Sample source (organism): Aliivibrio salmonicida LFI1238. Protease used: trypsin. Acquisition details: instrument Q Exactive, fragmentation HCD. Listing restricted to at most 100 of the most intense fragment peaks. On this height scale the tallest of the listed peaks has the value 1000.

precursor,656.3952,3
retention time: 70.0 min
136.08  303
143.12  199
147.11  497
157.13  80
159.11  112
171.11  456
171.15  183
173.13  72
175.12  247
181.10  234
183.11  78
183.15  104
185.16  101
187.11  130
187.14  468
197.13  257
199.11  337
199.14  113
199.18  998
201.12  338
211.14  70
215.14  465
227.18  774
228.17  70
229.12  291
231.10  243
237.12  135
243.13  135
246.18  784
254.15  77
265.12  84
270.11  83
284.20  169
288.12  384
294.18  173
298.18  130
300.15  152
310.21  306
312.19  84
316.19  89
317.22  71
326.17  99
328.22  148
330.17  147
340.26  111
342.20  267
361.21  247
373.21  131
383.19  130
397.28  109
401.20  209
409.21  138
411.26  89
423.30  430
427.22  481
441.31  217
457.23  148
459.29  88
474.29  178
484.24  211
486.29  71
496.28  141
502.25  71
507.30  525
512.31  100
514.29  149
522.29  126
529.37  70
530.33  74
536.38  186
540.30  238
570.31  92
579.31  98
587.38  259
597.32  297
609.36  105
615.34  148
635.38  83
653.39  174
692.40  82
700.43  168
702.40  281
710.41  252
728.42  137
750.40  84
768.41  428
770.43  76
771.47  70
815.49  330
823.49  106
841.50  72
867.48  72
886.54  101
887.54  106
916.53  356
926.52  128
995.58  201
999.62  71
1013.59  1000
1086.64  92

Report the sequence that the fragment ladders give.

The precursor at m/z 656.3952, charge 3+, has a neutral mass of 1966.164 Da.

y series, C-terminal end first, starting from the mass of water plus a proton (19.018):
y1 147.11: +128.09 = K
y2 246.18: +99.07 = V
y3 361.21: +115.03 = D
y4 474.29: +113.08 = L/I
y5 587.38: +113.09 = L/I
y6 702.40: +115.02 = D
y7 815.49: +113.09 = L/I
y8 916.53: +101.04 = T
y9 1013.59: +97.06 = P
Whole peptide (MH+) minus the last y ion: 953.58 = a stretch of undetermined residues

b series, read from the N-terminus, beginning at a proton (1.007):
b2 227.18: +226.17 = maybe L/I + L/I
b3 340.26: +113.08 = L/I
b4 441.31: +101.05 = T
b ion 841.50: +400.19 = a stretch of undetermined residues

Across the two ladders, b 841.50 to the complement of y 1013.59: 113.09 = L/I

These singly charged ions give only part of the sequence: <gap 226.17>LT<gap 400.19>LPTLDLLDVK. I and L are not distinguished.

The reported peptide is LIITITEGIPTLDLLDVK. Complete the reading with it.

- LI: calculated 226.168, observed 226.17
- ITEG: calculated 400.196, observed 400.19
Calculated mass 1966.160 Da; observed 1966.164 Da.

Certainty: 0.99
Ion assignments: 147.11 = y1 | 199.18 = a2 | 227.18 = b2 | 228.17 = y2-H2O | 246.18 = y2 | 270.11 = internal TEG-H2O | 288.12 = internal TEG | 294.18 = internal IPT-H2O | 298.18 = internal TIT-H2O | 300.15 = internal EGI | 310.21 = internal IIT-H2O | 312.19 = internal IPT | 316.19 = internal TIT | 328.22 = internal IIT | 330.17 = internal TLD | 340.26 = b3 | 342.20 = internal LDL | 361.21 = y3 | 401.20 = internal ITEG | 423.30 = b4-H2O | 427.22 = internal PTLD | 441.31 = b4 | 457.23 = internal DLLD | 474.29 = y4 | 507.30 = y9^2+ | 536.38 = b5-H2O | 540.30 = internal PTLDL | 587.38 = y5 | 653.39 = internal PTLDLL | 702.40 = y6 | 815.49 = y7 | 823.49 = b8-H2O | 841.50 = b8 | 916.53 = y8 | 995.58 = y9-H2O | 1013.59 = y9